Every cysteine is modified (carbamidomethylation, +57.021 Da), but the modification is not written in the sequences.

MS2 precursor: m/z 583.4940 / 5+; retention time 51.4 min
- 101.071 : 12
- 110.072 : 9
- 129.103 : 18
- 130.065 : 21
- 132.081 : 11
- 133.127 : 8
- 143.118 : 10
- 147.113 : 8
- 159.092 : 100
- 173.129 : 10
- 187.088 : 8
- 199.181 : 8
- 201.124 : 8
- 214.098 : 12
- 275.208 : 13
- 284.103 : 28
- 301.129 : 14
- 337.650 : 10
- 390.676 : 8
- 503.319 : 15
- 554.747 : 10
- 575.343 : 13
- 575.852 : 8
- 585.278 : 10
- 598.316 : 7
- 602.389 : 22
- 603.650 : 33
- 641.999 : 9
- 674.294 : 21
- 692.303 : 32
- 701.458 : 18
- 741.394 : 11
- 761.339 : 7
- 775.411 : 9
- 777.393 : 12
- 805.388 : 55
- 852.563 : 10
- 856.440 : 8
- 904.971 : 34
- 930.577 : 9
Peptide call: M[Oxidation]RGETTLWNPGCDHAGIATQVVVEKK
Est. probability: 90%
Runners-up: none found
Chemical formula: C124H201N37O40S2
Theoretical neutral mass: 2912.4273 Da
Error: +2.2 ppm
Order taken from the database: M1-T6, W8-N9, G11-Q20, V23-E24
What each peak is:
- 147.113: y1
- 275.208: y2
- 503.319: y4
- 602.389: y5
- 701.458: y6
- 856.440: y16++
- 904.971: y17++
- 603.650: y17+++
- 741.394: y20+++
- 692.303: b6
- 805.388: b7
- 129.103: y1-H2O
- 674.294: b6-H2O
- 337.650: b6-H2O++
- 777.393: a7
- 301.129: WN internal
- 101.071: immonium Q
- 110.072: immonium H
- 159.092: immonium W

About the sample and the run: The sample was prepared from Homo sapiens. Conditions of this sample: extract: whole proteome; method: triplex SILAC (light/medium/heavy), basic reversed-phase fractionation, Q Exactive; silac mix: light DMSO, medium lenalidomide 1 uM, heavy lenalidomide 10 uM; fraction: 10. Cleavage enzyme: trypsin. Fragment ions were generated by HCD.